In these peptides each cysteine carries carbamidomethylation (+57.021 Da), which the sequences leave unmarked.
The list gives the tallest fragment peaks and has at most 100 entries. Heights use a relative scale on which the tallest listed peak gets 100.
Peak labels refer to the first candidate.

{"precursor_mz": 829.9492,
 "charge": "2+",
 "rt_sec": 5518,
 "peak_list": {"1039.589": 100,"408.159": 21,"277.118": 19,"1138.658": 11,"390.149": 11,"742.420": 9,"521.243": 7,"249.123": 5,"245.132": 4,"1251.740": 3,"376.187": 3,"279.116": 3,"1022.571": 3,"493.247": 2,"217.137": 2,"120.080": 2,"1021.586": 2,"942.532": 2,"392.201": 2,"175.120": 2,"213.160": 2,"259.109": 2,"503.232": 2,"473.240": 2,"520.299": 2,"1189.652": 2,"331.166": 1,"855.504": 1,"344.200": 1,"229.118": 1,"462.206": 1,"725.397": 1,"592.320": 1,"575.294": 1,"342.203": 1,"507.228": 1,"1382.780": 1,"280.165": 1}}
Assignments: 120.080 immonium F | 175.120 y1 | 213.160 int(LV) | 217.137 int(ML-CO) | 245.132 int(ML) | 249.123 a2 | 259.109 b2-H2O | 277.118 b2 | 279.116 int(FM) | 344.200 int(MLV) | 390.149 b3-H2O | 392.201 int(FML) | 408.159 b3 | 493.247 a4 | 503.232 b4-H2O | 520.299 y10²⁺ | 521.243 b4 | 725.397 y7-NH3 | 742.420 y7 | 855.504 y8 | 942.532 y9 | 1021.586 y10-H2O | 1022.571 y10-NH3 | 1039.589 y10 | 1138.658 y11 | 1251.740 y12 | 1382.780 y13
Possible identities: {"EFMLVPSLPQASLAR": 0.99}
Chemical formula: C75H123N19O21S
Calculated mass: 1657.8862 Da
Explained intensity: 93%
Bonds covered: 8 of 14
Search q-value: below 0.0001
Source protein: Ferritin (LOC104647958, A0A3Q7GSZ7)
Location: 64-78
Order taken from the database: E1-F2, P9-A14

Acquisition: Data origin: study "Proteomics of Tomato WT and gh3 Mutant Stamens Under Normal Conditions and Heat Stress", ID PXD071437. The specimen is from Solanum lycopersicum. Enzyme used for proteolysis: trypsin. Which instrument? Q Exactive.